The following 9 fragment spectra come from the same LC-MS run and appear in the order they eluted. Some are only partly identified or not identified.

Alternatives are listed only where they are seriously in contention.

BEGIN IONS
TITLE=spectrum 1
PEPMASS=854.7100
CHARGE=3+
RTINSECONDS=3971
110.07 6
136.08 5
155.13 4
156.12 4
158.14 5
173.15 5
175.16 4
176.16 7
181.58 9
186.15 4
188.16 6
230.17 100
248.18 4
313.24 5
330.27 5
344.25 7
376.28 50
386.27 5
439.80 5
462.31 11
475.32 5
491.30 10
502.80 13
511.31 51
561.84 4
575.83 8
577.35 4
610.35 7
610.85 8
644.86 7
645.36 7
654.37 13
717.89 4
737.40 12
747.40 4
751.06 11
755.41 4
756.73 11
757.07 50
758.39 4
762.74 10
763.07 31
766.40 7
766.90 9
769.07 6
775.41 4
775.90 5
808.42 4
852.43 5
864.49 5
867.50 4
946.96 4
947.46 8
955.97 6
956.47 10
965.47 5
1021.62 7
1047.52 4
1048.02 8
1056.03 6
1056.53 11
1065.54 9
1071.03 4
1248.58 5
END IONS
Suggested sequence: (tmt)-RK(tmt)YDES(ph)S(ph)QDT(ph)YDK(tmt)
Match confidence: 99%
Chemical formula: C92[13C]12H166N22[15N]3O43P3
Calculated monoisotopic mass: 2561.1098 Da
Precursor error: -0.6 ppm
Explained intensity: 46%
Cleavages seen: 6 of 12
Residues whose order the peaks leave open: K2-D4, S6-T10
Peak assignments: 376.28 = y_1 | 491.30 = y_2 | 654.37 = y_3 | 386.27 = b_1 | 1021.62 = b_4 | 511.31 = b_4++ | 575.83 = b_5++ | 737.40 = y_4-H3PO4 | 852.43 = y_5-H3PO4 | 762.74 = y_9-NH3++ | 502.80 = b_4-NH3++ | 610.35 = b_6-H3PO4++ | 136.08 = Y immonium | 230.17 = cleaved tag | 610.85 = b_6-H3PO4++ iso1

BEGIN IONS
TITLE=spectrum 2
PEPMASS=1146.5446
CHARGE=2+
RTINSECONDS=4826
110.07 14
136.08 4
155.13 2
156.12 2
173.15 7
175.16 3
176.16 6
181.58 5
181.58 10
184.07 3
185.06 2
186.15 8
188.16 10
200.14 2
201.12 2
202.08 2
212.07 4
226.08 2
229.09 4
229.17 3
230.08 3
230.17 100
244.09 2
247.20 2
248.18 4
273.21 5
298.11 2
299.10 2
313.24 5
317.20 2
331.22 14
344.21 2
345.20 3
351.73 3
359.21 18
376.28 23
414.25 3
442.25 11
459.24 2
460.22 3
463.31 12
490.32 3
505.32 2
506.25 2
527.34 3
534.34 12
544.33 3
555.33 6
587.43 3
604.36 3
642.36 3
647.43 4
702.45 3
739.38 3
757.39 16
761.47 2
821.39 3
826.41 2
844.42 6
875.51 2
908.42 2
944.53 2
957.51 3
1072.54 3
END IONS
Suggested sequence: (tmt)-EM(ox)LSDSLNN(deam)S(ph)NNIASK(tmt)
Match confidence: 65%
Close rivals: (tmt)-EM(ox)LSDSLN(deam)NS(ph)NNIASK(tmt) (confidence 25%)
Peak assignments for the first candidate: 376.28 = y_1 | 463.31 = y_2 | 534.34 = y_3 | 647.43 = y_4 | 761.47 = y_5 | 875.51 = y_6 | 359.21 = b_1 | 506.25 = b_2 | 821.39 = b_5 | 908.42 = b_6 | 944.53 = y_7-H3PO4 | 442.25 = b_2-CH4SO | 555.33 = b_3-CH4SO | 642.36 = b_4-CH4SO | 757.39 = b_5-CH4SO | 844.42 = b_6-CH4SO | 957.51 = b_7-CH4SO | 331.22 = a_1 | 230.17 = cleaved tag

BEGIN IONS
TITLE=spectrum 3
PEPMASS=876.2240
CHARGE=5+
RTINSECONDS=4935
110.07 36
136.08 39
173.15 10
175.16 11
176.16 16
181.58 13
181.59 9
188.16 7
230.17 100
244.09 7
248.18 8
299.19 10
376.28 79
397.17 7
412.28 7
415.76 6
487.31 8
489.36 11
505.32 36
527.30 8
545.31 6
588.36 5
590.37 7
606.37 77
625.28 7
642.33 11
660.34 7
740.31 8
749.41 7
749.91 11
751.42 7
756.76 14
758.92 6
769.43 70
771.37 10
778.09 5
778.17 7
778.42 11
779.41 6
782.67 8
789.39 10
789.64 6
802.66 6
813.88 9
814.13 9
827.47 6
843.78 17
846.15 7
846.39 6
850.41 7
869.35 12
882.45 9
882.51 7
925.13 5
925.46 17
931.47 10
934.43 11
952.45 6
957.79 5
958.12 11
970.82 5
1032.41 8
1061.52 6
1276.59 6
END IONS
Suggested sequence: (tmt)-S(ph)IDDEYINDNRVNNGNIK(tmt)EEHQDENIYTEK(tmt) selected as M+1
Match confidence: 60%
Close rivals: (tmt)-S(ph)IDDEYINDNRVNN(deam)GNIK(tmt)EEHQDENIYTEK(tmt) (confidence 15%)
Peak assignments for the first candidate: 376.28 = y_1 | 505.32 = y_2 | 606.37 = y_3 | 769.43 = y_4 | 882.51 = y_5 | 397.17 = b_1 | 625.28 = b_3 | 740.31 = b_4 | 869.35 = b_5 | 1032.41 = b_6 | 957.79 = b_20+++ | 487.31 = y_2-H2O | 588.36 = y_3-H2O | 751.42 = y_4-H2O | 412.28 = b_2-H3PO4 | 527.30 = b_3-H3PO4 | 642.33 = b_4-H3PO4 | 771.37 = b_5-H3PO4 | 934.43 = b_6-H3PO4 | 1276.59 = b_9-H3PO4 | 244.09 = QD internal | 110.07 = H immonium | 136.08 = Y immonium | 230.17 = cleaved tag | 958.12 = b_20+++ iso1

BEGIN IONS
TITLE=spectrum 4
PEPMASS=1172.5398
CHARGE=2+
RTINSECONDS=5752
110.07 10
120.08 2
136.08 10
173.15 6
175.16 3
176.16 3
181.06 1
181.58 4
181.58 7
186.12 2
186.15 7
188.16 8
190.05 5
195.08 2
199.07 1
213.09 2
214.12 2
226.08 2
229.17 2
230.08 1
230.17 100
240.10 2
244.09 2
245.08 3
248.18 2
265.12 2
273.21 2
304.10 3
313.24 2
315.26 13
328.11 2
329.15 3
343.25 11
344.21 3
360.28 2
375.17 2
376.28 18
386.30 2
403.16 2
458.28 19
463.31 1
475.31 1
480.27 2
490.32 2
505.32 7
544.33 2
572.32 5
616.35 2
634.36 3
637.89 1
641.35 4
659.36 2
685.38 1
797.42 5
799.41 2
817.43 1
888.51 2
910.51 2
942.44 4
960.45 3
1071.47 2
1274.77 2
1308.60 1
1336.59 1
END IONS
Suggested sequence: (tmt)-IDNSGEDET(ph)YIYEEK(tmt) selected as M+1
Match confidence: 70%
Close rivals: (tmt)-IDNSGEDETY(ph)IYEEK(tmt) selected as M+1 (confidence 25%); (tmt)-IDNS(ph)GEDETYIYEEK(tmt) selected as M+1 (confidence 5%)
Peak assignments for the first candidate: 376.28 = y_1 | 505.32 = y_2 | 634.36 = y_3 | 797.42 = y_4 | 910.51 = y_5 | 343.25 = b_1 | 458.28 = b_2 | 572.32 = b_3 | 659.36 = b_4 | 960.45 = b_7 | 616.35 = y_3-H2O | 641.35 = b_4-H2O | 942.44 = b_7-H2O | 1071.47 = b_8-H2O | 315.26 = a_1 | 544.33 = a_3 | 136.08 = Y immonium | 230.17 = cleaved tag

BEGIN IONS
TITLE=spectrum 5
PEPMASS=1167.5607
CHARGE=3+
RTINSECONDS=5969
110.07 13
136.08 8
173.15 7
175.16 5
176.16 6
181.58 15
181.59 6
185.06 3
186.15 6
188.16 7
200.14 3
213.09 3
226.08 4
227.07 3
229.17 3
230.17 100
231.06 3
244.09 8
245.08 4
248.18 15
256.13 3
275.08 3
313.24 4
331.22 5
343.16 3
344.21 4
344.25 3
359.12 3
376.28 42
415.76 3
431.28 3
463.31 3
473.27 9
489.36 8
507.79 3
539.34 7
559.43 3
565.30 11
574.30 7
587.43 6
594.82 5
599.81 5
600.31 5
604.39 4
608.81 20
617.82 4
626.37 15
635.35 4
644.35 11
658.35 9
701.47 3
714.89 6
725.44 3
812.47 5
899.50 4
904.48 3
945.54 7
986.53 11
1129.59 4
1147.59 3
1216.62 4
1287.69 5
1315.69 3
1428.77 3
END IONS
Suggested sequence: (tmt)-K(tmt)NEDSDS(ph)VILC(cam)NEDENISSSVSYK(tmt) selected as M+1
Match confidence: 40%
Close rivals: (tmt)-K(tmt)NEDS(ph)DSVILC(cam)NEDENISSSVSYK(tmt) selected as M+1 (confidence 35%); (tmt)-K(tmt)NEDSDS(ph)VILC(cam)N(deam)EDENISSSVSYK(tmt) (confidence 15%); (tmt)-K(tmt)NEDSDS(ph)VILC(cam)NEDEN(deam)ISSSVSYK(tmt) (confidence 10%)
Peak assignments for the first candidate: 376.28 = y_1 | 539.34 = y_2 | 626.37 = y_3 | 725.44 = y_4 | 812.47 = y_5 | 899.50 = y_6 | 986.53 = y_7 | 587.43 = b_1 | 701.47 = b_2 | 415.76 = b_3++ | 945.54 = b_4 | 473.27 = b_4++ | 1147.59 = b_6 | 574.30 = b_6++ | 507.79 = b_5-H2O++ | 1129.59 = b_6-H2O | 565.30 = b_6-H2O++ | 1216.62 = b_7-H3PO4 | 608.81 = b_7-H3PO4++ | 1315.69 = b_8-H3PO4 | 658.35 = b_8-H3PO4++ | 1428.77 = b_9-H3PO4 | 714.89 = b_9-H3PO4++ | 559.43 = a_1 | 226.08 = NE-H2O internal | 227.07 = ED-H2O internal | 244.09 = NE internal | 245.08 = ED internal | 275.08 = C(cam)N internal | 359.12 = NED internal | 136.08 = Y immonium | 230.17 = cleaved tag

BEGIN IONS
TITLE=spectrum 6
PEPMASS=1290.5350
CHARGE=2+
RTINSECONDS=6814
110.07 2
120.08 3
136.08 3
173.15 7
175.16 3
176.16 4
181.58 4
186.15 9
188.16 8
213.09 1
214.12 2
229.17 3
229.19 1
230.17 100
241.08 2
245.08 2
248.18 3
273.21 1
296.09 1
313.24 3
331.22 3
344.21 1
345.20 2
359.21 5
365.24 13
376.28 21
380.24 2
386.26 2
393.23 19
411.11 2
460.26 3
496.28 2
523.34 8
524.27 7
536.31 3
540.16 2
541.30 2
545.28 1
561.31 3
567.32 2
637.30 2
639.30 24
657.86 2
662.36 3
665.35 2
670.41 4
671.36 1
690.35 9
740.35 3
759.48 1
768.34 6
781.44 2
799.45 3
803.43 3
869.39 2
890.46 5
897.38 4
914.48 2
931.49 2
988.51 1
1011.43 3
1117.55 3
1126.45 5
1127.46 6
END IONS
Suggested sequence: (tmt)-YMDEENDQES(ph)DDEFFK(tmt) selected as M+1
Match confidence: 99%
Chemical formula: C102[13C]8H158N21[15N]2O44PS
Calculated monoisotopic mass: 2578.0500 Da
Explained intensity: 66%
Cleavages seen: 12 of 15
Residues whose order the peaks leave open: Q8-D11
Peak assignments: 376.28 = y_1 | 523.34 = y_2 | 670.41 = y_3 | 799.45 = y_4 | 914.48 = y_5 | 393.23 = b_1 | 524.27 = b_2 | 639.30 = b_3 | 768.34 = b_4 | 897.38 = b_5 | 1011.43 = b_6 | 1126.45 = b_7 | 781.44 = y_4-H2O | 365.24 = a_1 | 496.28 = a_2 | 740.35 = a_4 | 869.39 = a_5 | 120.08 = F immonium | 136.08 = Y immonium | 230.17 = cleaved tag | 1127.46 = b_7 iso1

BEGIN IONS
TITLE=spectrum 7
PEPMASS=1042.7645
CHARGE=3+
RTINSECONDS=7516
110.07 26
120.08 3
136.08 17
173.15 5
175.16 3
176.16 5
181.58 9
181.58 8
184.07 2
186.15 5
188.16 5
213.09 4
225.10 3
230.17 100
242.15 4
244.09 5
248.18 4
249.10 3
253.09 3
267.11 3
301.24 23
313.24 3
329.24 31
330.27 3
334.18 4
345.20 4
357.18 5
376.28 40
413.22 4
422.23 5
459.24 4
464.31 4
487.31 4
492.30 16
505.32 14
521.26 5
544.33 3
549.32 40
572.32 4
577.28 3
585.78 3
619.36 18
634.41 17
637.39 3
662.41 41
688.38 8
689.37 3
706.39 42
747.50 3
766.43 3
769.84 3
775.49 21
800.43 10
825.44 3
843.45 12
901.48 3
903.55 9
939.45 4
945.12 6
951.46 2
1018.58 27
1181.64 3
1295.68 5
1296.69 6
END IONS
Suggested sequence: (tmt)-VYGILQDYNS(ph)DS(ph)NES(ph)EHSNEK(tmt)
Match confidence: 90%
Chemical formula: C117[13C]8H193N30[15N]2O55P3
Calculated monoisotopic mass: 3125.2711 Da
Precursor error: +0.2 ppm
Explained intensity: 83%
Cleavages seen: 14 of 20
Residues whose order the peaks leave open: S10-E16
Peak assignments: 376.28 = y_1 | 505.32 = y_2 | 619.36 = y_3 | 706.39 = y_4 | 843.45 = y_5 | 422.23 = y_5++ | 329.24 = b_1 | 492.30 = b_2 | 549.32 = b_3 | 662.41 = b_4 | 775.49 = b_5 | 903.55 = b_6 | 1018.58 = b_7 | 1181.64 = b_8 | 1295.68 = b_9 | 487.31 = y_2-H2O | 688.38 = y_4-H2O | 689.37 = y_4-NH3 | 825.44 = y_5-H2O | 413.22 = y_5-H2O++ | 521.26 = y_7-H3PO4++ | 585.78 = y_8-H3PO4++ | 301.24 = a_1 | 464.31 = a_2 | 634.41 = a_4 | 747.50 = a_5 | 225.10 = HS internal | 242.15 = LQ internal | 244.09 = QD internal | 249.10 = EH-H2O internal | 267.11 = EH internal | 334.18 = YGI internal | 357.18 = LQD internal | 110.07 = H immonium | 136.08 = Y immonium | 230.17 = cleaved tag | 1296.69 = b_9 iso1

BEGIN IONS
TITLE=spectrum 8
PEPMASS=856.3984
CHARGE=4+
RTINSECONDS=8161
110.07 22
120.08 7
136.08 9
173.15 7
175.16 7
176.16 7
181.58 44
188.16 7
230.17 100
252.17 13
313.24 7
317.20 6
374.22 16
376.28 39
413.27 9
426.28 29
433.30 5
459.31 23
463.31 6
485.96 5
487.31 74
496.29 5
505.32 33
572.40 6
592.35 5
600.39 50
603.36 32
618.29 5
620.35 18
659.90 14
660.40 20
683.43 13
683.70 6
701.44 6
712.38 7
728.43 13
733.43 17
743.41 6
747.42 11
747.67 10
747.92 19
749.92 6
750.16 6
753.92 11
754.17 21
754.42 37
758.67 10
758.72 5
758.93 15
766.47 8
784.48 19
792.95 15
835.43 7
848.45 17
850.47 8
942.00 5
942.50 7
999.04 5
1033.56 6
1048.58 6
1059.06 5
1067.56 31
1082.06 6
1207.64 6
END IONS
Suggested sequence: (tmt)-SGILTT(ph)LS(ph)S(ph)LS(ph)NDEHIK(tmt)DIDEK(tmt)
Match confidence: 90%
Chemical formula: C126[13C]12H235N30[15N]3O58P4
Calculated monoisotopic mass: 3421.5718 Da
Precursor error: -2.1 ppm
Explained intensity: 58%
Cleavages seen: 15 of 21
Residues whose order the peaks leave open: T6-N12
Peak assignments: 376.28 = y_1 | 505.32 = y_2 | 620.35 = y_3 | 733.43 = y_4 | 848.45 = y_5 | 603.36 = y_6++ | 659.90 = y_7++ | 728.43 = y_8++ | 485.96 = y_8+++ | 792.95 = y_9++ | 850.47 = y_10++ | 317.20 = b_1 | 374.22 = b_2 | 487.31 = b_3 | 600.39 = b_4 | 701.44 = b_5 | 942.00 = y_12-H3PO4++ | 683.43 = b_5-H2O | 784.48 = b_6-H3PO4 | 459.31 = a_3 | 572.40 = a_4 | 110.07 = H immonium | 230.17 = cleaved tag | 660.40 = y_7++ iso1 | 942.50 = y_12-H3PO4++ iso1

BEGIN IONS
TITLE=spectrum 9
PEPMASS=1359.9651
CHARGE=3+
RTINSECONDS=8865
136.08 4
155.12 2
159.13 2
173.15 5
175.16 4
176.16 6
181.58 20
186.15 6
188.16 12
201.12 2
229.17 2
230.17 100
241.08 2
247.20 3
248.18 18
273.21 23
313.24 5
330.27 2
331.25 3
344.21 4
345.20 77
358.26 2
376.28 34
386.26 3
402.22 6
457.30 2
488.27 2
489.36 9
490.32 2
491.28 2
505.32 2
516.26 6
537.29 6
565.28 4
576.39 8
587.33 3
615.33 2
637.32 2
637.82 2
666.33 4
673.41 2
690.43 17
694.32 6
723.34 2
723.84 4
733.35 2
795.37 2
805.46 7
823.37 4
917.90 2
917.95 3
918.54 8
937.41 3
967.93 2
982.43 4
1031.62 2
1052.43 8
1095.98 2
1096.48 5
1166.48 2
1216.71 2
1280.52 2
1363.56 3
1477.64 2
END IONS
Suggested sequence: (tmt)-N(deam)GY(ph)EENDNNT(ph)LK(tmt)YNSIEEDANILDNSLK(tmt)
Match confidence: 80%
Peak assignments: 376.28 = y_1 | 489.36 = y_2 | 576.39 = y_3 | 690.43 = y_4 | 805.46 = y_5 | 918.54 = y_6 | 1031.62 = y_7 | 1216.71 = y_9 | 345.20 = b_1 | 402.22 = b_2 | 358.26 = y_1-H2O | 673.41 = y_4-NH3 | 1095.98 = b_14-H3PO4++ | 136.08 = Y immonium | 230.17 = cleaved tag

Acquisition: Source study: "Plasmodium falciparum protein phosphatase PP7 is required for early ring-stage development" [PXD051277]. Biological source: Plasmodium falciparum 3D7. Proteins were proteolysed with trypsin. Data were collected with HCD fragmentation on Orbitrap Eclipse.